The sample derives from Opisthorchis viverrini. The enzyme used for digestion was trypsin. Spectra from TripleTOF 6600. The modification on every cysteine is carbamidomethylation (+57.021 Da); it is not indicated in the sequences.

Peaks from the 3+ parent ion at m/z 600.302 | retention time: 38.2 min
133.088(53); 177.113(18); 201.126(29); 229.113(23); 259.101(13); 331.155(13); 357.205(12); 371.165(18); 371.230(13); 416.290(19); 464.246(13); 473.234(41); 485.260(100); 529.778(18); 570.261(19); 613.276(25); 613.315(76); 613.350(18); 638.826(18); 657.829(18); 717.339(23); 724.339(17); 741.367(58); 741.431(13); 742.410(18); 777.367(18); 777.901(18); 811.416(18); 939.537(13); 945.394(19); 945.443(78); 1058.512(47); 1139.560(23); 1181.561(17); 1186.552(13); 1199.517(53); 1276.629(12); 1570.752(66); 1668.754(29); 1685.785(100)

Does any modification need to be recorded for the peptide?
The answer is no.

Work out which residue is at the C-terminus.
Residue: arginine (R).

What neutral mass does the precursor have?
Neutral mass: 1797.884 Da; formula: (m/z − 1.00728) × 3.

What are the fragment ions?
y13+ at 1685.785; y3+ at 485.260; b8+ at 945.443; y4+ at 613.315; y12+ at 1570.752; y5+ at 741.367; b9+ at 1058.512; b8++ at 473.234; a2+ at 201.126; y13-NH3+ at 1668.754; b6+ at 717.339; b9++ at 529.778; y10++ at 638.826; b11++ at 657.829; y12-NH3++ at 777.367; y5-NH3+ at 724.339; y10+ at 1276.629

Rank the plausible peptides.
#1 IDFFHGLDIQQYFR (very strong)

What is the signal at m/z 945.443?
mz=945.443; ion=b8+; description=the first 8 residues (IDFFHGLD), charge 1+

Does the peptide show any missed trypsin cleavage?
No, none.

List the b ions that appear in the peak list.
b6, b8, b9 and b11.

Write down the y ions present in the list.
y3, y4, y5, y10, y12 and y13.